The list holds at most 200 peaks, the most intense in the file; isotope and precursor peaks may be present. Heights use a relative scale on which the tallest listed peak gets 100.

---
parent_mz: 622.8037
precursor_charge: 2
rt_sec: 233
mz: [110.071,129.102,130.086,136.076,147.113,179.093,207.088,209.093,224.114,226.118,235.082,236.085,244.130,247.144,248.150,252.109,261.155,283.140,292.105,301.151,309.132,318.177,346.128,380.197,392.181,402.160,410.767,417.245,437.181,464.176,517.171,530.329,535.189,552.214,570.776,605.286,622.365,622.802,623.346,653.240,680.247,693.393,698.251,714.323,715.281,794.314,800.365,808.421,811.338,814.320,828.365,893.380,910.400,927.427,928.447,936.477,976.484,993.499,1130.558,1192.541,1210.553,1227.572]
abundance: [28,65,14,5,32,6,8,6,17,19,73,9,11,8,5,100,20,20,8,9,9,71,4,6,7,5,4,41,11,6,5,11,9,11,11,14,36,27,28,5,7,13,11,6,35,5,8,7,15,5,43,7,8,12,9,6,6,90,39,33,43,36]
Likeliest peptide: NHGQDYLVGNK, 99%
PTMs: none
Precursor error: -1.4 ppm
Share of listed intensity explained: 71%
Stretches of unproven order: none
Labelled peaks: 110.071 is H immonium, 129.102 is y1-18, 130.086 is y1-17, 136.076 is Y immonium, 147.113 is y1, 224.114 is a2, 235.082 is b2-17, 236.085 is b2-17 M+1, 244.130 is y2-17, 252.109 is b2, 261.155 is y2, 292.105 is b3-17, 301.151 is y3-17, 309.132 is b3, 318.177 is y3, 392.181 is DYL internal, 417.245 is y4, 464.176 is GQDY internal, 530.329 is y5, 535.189 is b5-17, 552.214 is b5, 622.802 is p(2+), 693.393 is y6, 698.251 is b6-17, 715.281 is b6, 800.365 is a7, 808.421 is y7, 811.338 is b7-17, 828.365 is b7, 910.400 is b8-17, 927.427 is b8, 936.477 is y8, 993.499 is y9, 1130.558 is y10

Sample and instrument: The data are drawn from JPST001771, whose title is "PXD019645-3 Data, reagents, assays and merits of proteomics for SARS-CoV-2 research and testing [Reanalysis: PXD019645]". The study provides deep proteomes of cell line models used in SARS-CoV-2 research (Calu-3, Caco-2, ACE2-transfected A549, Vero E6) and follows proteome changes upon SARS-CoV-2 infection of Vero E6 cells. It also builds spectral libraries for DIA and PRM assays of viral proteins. Digestion enzyme: trypsin. The instrument in this experiment was Orbitrap Fusion Lumos.